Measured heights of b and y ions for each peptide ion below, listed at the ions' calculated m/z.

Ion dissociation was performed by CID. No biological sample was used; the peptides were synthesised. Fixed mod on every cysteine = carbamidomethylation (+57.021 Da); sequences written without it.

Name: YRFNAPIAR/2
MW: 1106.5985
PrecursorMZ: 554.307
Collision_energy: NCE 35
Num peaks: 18
175.119 17 y1
246.156 3 y2
320.172 17 b2
321.190 3 y6(2+)
359.240 2 y3
375.190 7 b6(2+)
431.732 2 b7(2+)
456.293 40 y4
467.240 5 b3
472.775 9 y8(2+)
527.330 22 y5
581.283 8 b4
641.373 29 y6
652.320 30 b5
749.373 2 b6
788.441 100 y7
862.457 33 b7
933.494 47 b8

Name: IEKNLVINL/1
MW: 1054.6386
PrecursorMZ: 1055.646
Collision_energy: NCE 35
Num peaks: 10
371.229 1 b3
485.272 6 b4
571.381 1 y5
598.356 15 b5
685.424 2 y6
697.424 65 b6
810.508 100 b7
813.519 18 y7
924.551 39 b8
942.562 8 y8

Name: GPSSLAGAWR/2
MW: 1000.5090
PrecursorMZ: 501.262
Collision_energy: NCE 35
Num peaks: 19
155.081 1 b2
175.119 2 y1
242.114 3 b3
329.146 2 b4
361.198 8 y2
380.709 1 y7(2+)
424.225 11 y8(2+)
432.235 6 y3
442.230 15 b5
472.751 4 y9(2+)
489.257 50 y4
513.267 7 b6
560.294 100 y5
570.288 2 b7
641.325 4 b8
673.378 12 y6
760.410 9 y7
827.405 2 b9
847.442 8 y8

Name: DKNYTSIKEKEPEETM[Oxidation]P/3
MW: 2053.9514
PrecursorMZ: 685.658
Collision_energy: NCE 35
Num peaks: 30
244.129 2 b2
263.106 1 y2
355.161 2 b6(2+)
358.172 1 b3
364.154 2 y3
475.751 2 b8(2+)
493.196 2 y4
521.235 5 b4
540.272 5 b9(2+)
553.240 3 y9(2+)
604.320 8 b10(2+)
617.287 5 y10(2+)
622.239 7 y5
668.841 44 b11(2+)
673.829 11 y11(2+)
709.315 2 b6
717.345 2 y12(2+)
719.292 5 y6
767.869 4 y13(2+)
781.888 6 b13(2+)
822.399 6 b7
846.410 11 b14(2+)
848.334 6 y7
849.401 10 y14(2+)
896.934 20 b15(2+)
906.422 23 y15(2+)
950.494 2 b8
970.469 100 y16(2+)
976.429 2 y8
1105.472 2 y9

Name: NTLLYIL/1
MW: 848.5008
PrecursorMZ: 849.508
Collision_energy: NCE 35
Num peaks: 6
329.182 6 b3
442.266 14 b4
521.333 3 y4
605.329 44 b5
634.417 3 y5
718.413 100 b6

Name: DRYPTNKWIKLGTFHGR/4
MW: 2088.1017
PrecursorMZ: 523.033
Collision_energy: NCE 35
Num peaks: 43
175.119 1 y1
185.103 3 y3(2+)
232.140 3 y2
258.638 1 y4(2+)
272.135 6 b2
309.161 2 y5(2+)
337.672 3 y6(2+)
343.538 1 y9(3+)
369.199 9 y3
394.214 8 y7(2+)
405.565 14 y10(3+)
435.199 7 b3
438.222 2 b7(2+)
448.263 5 y11(3+)
458.262 20 y8(2+)
472.598 2 b11(3+)
486.277 6 y12(3+)
491.605 2 b12(3+)
514.804 100 y9(2+)
516.268 8 y4
531.262 5 b8(2+)
532.251 2 b4
552.311 3 y14(3+)
574.310 4 b14(3+)
587.804 7 b9(2+)
606.665 3 y15(3+)
607.843 22 y10(2+)
617.315 4 y5
619.997 5 b15(3+)
633.299 8 b5
639.004 7 b16(3+)
651.851 4 b10(2+)
658.699 2 y16(3+)
671.891 6 y11(2+)
674.337 9 y6
708.393 2 b11(2+)
728.912 3 y12(2+)
736.904 1 b12(2+)
747.342 9 b6
787.421 9 y7
860.962 1 b14(2+)
875.437 8 b7
915.516 2 y8

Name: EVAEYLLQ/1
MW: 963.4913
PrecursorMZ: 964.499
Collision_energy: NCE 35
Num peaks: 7
373.245 2 y3
536.308 7 y4
592.261 8 b5
665.350 4 y5
705.345 48 b6
736.388 5 y6
818.429 100 b7

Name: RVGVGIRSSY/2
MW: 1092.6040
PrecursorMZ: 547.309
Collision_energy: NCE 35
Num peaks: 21
182.081 15 y1
256.177 4 b2
269.113 11 y2
313.198 4 b3
356.145 10 y3
369.740 66 b7(2+)
391.214 5 y7(2+)
412.267 16 b4
413.256 26 b8(2+)
456.772 100 b9(2+)
469.288 15 b5
512.246 7 y4
582.372 42 b6
625.330 3 y5
682.352 14 y6
738.473 1 b7
781.420 6 y7
825.505 2 b8
838.442 35 y8
912.537 1 b9
937.510 37 y9

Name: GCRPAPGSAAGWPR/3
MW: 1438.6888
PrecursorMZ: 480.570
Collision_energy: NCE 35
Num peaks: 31
187.584 2 b3(2+)
258.140 2 y4(2+)
271.629 2 b5(2+)
272.172 9 y2
293.658 3 y5(2+)
320.155 3 b6(2+)
329.177 4 y6(2+)
348.666 2 b7(2+)
372.693 3 y7(2+)
374.160 3 b3
392.182 6 b8(2+)
401.204 1 y8(2+)
427.701 27 b9(2+)
449.730 10 y9(2+)
458.251 20 y3
463.219 100 b10(2+)
471.213 47 b4
491.730 15 b11(2+)
515.273 60 y4
533.775 2 y11(2+)
542.250 9 b5
584.769 14 b12(2+)
586.310 28 y5
611.826 2 y12(2+)
633.296 3 b13(2+)
639.303 1 b6
657.347 4 y6
696.325 2 b7
744.379 1 y7
783.357 3 b8
854.394 2 b9

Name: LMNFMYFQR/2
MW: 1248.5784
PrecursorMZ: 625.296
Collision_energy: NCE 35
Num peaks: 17
245.132 14 b2
303.178 7 y2
359.175 16 b3
446.213 3 y6(2+)
450.246 38 y3
503.234 26 y7(2+)
506.243 22 b4
568.754 11 y8(2+)
613.309 64 y4
637.284 14 b5
744.350 62 y5
800.347 14 b6
891.418 32 y6
947.415 5 b7
1005.461 100 y7
1075.474 8 b8
1136.502 2 y8

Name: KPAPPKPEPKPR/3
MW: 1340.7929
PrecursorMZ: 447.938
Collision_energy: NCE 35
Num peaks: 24
175.119 2 y1
226.155 6 b2
249.163 7 y4(2+)
272.172 2 y2
297.192 2 b3
358.726 2 b7(2+)
362.211 21 y6(2+)
394.245 3 b4
400.267 4 y3
423.248 10 b8(2+)
426.259 5 y7(2+)
474.785 2 y8(2+)
491.298 2 b5
497.319 22 y4
523.311 47 y9(2+)
535.821 1 b10(2+)
558.830 16 y10(2+)
584.348 1 b11(2+)
607.356 100 y11(2+)
619.393 10 b6
626.362 1 y5
723.415 8 y6
845.488 2 b8
948.562 1 y8

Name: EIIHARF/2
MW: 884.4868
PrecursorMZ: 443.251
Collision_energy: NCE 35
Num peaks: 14
166.086 11 y1
243.134 31 b2
247.142 1 b4(2+)
265.645 55 y4(2+)
322.187 100 y2
356.218 8 b3
360.711 54 b6(2+)
378.729 15 y6(2+)
393.224 54 y3
493.277 12 b4
530.283 69 y4
564.314 3 b5
643.367 53 y5
720.415 8 b6

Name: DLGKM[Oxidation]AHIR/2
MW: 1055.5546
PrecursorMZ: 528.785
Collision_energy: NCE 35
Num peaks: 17
175.119 7 y1
229.118 2 b2
286.140 1 b3
288.203 7 y2
386.218 5 y6(2+)
414.729 40 y7(2+)
425.262 6 y3
441.729 4 b8(2+)
471.271 48 y8(2+)
496.299 100 y4
561.270 4 b5
632.307 4 b6
643.334 23 y5
769.366 5 b7
771.429 2 y6
828.451 7 y7
882.450 6 b8